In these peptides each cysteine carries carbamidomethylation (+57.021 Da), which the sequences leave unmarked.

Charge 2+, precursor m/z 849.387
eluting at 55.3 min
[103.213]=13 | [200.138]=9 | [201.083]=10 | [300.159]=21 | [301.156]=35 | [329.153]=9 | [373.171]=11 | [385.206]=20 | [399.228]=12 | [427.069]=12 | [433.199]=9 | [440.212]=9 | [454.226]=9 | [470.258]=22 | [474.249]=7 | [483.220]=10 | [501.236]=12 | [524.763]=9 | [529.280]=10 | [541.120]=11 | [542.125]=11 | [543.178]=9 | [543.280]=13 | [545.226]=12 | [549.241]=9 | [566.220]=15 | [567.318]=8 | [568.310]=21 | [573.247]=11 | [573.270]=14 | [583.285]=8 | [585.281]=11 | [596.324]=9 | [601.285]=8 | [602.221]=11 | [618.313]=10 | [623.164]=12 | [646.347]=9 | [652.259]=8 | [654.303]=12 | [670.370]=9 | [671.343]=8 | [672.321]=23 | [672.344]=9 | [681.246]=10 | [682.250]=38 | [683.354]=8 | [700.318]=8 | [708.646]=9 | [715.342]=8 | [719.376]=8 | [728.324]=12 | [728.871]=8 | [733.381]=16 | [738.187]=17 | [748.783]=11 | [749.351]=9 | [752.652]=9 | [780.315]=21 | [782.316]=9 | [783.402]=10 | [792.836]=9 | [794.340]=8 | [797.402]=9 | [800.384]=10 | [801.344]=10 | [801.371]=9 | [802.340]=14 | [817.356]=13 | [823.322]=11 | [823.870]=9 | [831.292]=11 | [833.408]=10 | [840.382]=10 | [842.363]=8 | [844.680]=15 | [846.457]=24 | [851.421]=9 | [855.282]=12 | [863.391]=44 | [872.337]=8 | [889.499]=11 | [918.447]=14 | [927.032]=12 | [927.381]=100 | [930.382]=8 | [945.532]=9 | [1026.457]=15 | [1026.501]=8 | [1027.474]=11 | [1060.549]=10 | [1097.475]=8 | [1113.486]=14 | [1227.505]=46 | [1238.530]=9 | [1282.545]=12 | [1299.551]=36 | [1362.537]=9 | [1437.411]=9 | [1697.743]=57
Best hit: AEVVADSVFVDM[Oxidation]EDR
P(correct): 0.99
Elemental formula: C71H112N18O28S
Matched intensity: 32%
Backbone bonds with an ion: 10 of 14
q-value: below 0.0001
Precursor neutral mass: 1696.759 Da
Residues whose order the peaks leave open: A1-E2, M12-R15
Fragment annotation:
201.083  b2
300.159  b3
373.171  int(VADS)
385.206  int(VVAD)
399.228  b4
470.258  b5
566.220  y4
585.281  b6
654.303  b7-H2O
672.321  b7
681.246  y5
749.351  y13^2+
780.315  y6
840.382  precursor-H2O^2+
863.391  y7-CH4SO
918.447  b9
927.381  y7
1026.457  y8
1113.486  y9
1282.545  y11-NH3
1299.551  y11

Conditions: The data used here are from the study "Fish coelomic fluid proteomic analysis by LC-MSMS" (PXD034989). Enzyme used for proteolysis: trypsin. The measurements were made on timsTOF Pro.